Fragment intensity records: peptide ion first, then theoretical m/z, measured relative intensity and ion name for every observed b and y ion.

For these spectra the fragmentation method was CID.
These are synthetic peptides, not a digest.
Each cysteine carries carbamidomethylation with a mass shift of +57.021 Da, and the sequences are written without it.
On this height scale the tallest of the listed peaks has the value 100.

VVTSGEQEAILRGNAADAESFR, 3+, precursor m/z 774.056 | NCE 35
300.1918 1 b3
305.1532 1 y5++
322.1874 1 y2
362.6667 1 y6++
387.2238 1 b4
398.1852 1 y7++
409.2194 1 y3
444.2453 1 b5
519.2360 1 y10++
538.2620 1 y4
573.2878 1 b6
597.2865 9 y11++
609.2991 3 y5
642.3513 4 b12++
653.8286 9 y12++
670.8621 1 b13++
701.3464 1 b7
710.3706 5 y13++
724.3260 3 y6
727.8835 2 b14++
745.8892 5 y14++
763.4021 4 b15++
795.3632 4 y7
798.9207 1 b16++
810.4105 5 y15++
830.3890 1 b8
856.4341 2 b17++
866.4003 3 y8
874.4398 7 y16++
891.9527 1 b18++
901.4261 1 b9
938.9610 4 y17++
956.4739 1 b19++
967.4717 19 y18++
980.4432 1 y9
1010.9878 22 y19++
1014.5102 2 b10
1037.4647 5 y10
1061.5116 100 y20++
1073.5242 1 b21++
1111.0458 1 y21++
1127.5942 2 b11
1193.5658 1 y11
1283.6954 1 b12
1306.6498 1 y12
1340.7168 1 b13
1490.7710 1 y14

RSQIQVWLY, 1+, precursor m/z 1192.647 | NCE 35
372.1990 3 b3
481.2445 1 y3
485.2831 9 b4
580.3130 2 y4
613.3416 18 b5
708.3715 2 y5
712.4100 14 b6
821.4556 2 y6
898.4894 42 b7
949.5142 3 y7
1011.5734 100 b8
1036.5463 1 y8

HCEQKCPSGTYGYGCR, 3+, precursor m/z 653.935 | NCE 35
214.0733 1 b3++
278.1026 1 b4++
278.1208 1 y4++
298.0968 22 b2
306.6316 1 y5++
335.1496 1 y2
342.1501 1 b5++
388.1632 1 y6++
392.1711 11 y3
422.1654 24 b6++
427.1394 6 b3
467.1978 1 y8++
470.6918 4 b7++
514.2078 13 b8++
542.7186 5 b9++
555.1980 34 b4
555.2344 34 y4
559.2402 53 y10++
593.2424 9 b10++
612.2559 54 y5
639.2555 35 y11++
674.7741 11 b11++
683.2930 29 b5
703.2848 12 b12++
703.3030 12 y12++
767.3323 14 y13++
775.3192 48 y6
784.8165 7 b13++
813.3272 1 b14++
831.8536 36 y14++
843.3236 9 b6
876.3669 18 y7
893.3425 3 b15++
911.8689 100 y15++
933.3883 30 y8
1020.4203 12 y9
1027.4084 1 b8
1084.4299 2 b9
1117.4731 55 y10
1185.4775 1 b10
1277.5038 6 y11
1405.5624 1 b12
1405.5988 1 y12